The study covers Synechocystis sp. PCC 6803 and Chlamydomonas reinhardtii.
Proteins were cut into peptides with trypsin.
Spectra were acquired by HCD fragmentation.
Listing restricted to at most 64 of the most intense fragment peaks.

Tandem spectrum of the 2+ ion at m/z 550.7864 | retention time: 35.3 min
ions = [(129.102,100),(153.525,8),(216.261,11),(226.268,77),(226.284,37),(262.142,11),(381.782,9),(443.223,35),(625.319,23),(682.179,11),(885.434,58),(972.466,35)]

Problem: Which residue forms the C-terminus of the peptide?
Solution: Lysine, written K.

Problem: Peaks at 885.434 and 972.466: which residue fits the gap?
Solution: It works out to 87.032, which fits serine (S) (residue mass 87.032).

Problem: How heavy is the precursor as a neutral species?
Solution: 1099.558 Da [(m/z − 1.00728) × 2].

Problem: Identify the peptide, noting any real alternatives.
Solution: KSPYSLYDK
Chance of being right: 99%

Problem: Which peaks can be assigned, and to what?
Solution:
262.142 y2 +DK
625.319 y5 +SLY
885.434 y7 +PY
443.223 y7^2+
972.466 y8 +S
129.102 y1-H2O

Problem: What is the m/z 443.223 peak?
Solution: m/z 443.223 = y7^2+; the last 7 residues (PYSLYDK), charge 2+.

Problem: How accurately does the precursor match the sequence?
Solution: The computed m/z is 550.7848; the error is therefore +3.0 ppm.

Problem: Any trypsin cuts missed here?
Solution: Missed cleavage count: 1; located after K1.

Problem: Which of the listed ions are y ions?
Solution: y2, y5, y7 and y8.